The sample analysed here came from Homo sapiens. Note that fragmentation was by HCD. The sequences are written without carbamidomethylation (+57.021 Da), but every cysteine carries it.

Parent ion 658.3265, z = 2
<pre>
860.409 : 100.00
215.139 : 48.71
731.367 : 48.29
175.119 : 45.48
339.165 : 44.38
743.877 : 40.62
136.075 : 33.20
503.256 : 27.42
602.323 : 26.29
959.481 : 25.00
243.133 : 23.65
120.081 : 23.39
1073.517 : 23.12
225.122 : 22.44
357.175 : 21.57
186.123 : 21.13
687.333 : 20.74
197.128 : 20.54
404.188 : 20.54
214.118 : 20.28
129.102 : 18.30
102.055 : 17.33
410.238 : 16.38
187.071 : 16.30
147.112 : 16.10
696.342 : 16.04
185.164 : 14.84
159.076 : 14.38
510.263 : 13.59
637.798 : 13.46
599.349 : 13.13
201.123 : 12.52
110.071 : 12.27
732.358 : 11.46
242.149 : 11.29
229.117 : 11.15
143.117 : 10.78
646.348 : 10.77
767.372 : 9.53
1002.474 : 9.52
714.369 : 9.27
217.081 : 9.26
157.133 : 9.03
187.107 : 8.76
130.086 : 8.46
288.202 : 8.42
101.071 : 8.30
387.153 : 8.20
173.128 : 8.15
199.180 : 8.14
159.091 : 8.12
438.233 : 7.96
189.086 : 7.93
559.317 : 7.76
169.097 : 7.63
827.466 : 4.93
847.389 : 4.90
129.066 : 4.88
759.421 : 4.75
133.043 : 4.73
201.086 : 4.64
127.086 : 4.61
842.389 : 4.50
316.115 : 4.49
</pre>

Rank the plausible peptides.
ELNVEEVVNDR
Est. probability: 0.99

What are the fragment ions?
y1 175.119
y3 404.188
y4 503.256
y5 602.323
y6 731.367
y7 860.409
y8 959.481
y9 1073.517
b2 243.133
b3 357.175
y7-H2O 842.389
b2-H2O 225.122
b3-H2O 339.165
b4-H2O 438.233
a1 102.055
a2 215.139
NV-CO internal 186.123
VE-CO internal 201.123
NV internal 214.118
VE internal 229.117

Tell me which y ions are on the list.
y1, y3, y4, y5, y6, y7, y8 and y9.

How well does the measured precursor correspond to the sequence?
Theoretical m/z = 658.3281, thus error = -2.4 ppm.

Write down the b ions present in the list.
b2 and b3.